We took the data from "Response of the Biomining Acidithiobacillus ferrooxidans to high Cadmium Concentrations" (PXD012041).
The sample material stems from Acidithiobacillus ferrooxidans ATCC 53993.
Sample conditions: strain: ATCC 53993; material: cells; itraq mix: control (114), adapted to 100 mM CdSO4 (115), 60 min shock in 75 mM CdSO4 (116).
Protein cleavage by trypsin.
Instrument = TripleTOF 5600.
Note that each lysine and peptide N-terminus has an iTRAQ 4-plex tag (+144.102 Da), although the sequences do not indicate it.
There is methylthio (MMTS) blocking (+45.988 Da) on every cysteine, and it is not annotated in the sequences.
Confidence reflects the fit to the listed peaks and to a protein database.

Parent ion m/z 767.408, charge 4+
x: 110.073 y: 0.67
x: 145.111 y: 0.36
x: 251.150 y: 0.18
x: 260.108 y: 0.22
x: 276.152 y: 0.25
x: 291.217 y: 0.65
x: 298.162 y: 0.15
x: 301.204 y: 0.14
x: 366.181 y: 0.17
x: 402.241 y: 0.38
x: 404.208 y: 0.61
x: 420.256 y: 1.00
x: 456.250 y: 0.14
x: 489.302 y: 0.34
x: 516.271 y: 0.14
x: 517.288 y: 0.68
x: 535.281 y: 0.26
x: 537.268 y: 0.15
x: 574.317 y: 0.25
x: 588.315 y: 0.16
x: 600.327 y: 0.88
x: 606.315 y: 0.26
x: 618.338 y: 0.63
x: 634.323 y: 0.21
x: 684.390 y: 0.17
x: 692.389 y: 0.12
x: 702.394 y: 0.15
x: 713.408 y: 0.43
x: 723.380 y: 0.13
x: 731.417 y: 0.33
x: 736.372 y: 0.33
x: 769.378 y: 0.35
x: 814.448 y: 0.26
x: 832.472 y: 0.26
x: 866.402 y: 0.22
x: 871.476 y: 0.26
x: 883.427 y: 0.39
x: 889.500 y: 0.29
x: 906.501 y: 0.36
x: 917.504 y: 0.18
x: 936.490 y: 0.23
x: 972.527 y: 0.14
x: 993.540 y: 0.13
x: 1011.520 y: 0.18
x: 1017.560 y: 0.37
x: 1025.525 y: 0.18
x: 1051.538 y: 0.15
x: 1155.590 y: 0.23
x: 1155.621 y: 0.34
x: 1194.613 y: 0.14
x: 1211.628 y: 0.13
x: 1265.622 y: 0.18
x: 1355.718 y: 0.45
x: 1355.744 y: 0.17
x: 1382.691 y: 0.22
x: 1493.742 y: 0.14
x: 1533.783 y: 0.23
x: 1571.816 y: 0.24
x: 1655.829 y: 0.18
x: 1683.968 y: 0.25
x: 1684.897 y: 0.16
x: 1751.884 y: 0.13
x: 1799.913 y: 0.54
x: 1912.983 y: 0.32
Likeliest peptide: MQITITGQHLDLTDSIKNYADEK (99%)
PTMs: only the fixed ones; Molecular formula: C125[13C]9H220N33[15N]3O43S; Monoisotopic mass: 3065.6069 Da; Matched intensity: 67%; Backbone bonds with an ion: 20 of 22; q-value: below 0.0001; Protein: Ribosome hibernation promoting factor (raiA, A0A2W1K2K3); Position in protein: 1-23; Organism: Acidithiobacillus ferrooxidans; Observed mass: 3065.603 Da; Order not shown by the fragments: T13-D14, S15-I16
What each peak is: 291.217 [y1], 420.256 [y2], 535.281 [y3], 606.315 [y4], 769.378 [y5], 883.427 [y6], 1155.621 [y7], 1355.744 [y9], 1571.816 [y11], 1684.897 [y12], 1799.913 [y13], 1912.983 [y14], 1025.525 [y15 2+], 276.152 [b1], 404.208 [b2], 517.288 [b3], 618.338 [b4], 731.417 [b5], 832.472 [b6], 889.500 [b7], 1017.560 [b8], 402.241 [y2-H2O], 588.315 [y4-H2O], 866.402 [y6-NH3], 600.327 [b4-H2O], 713.408 [b5-H2O], 814.448 [b6-H2O], 871.476 [b7-H2O], 489.302 [a3], 251.150 [int HL], 110.073 [immonium H], 145.111 [whole tag]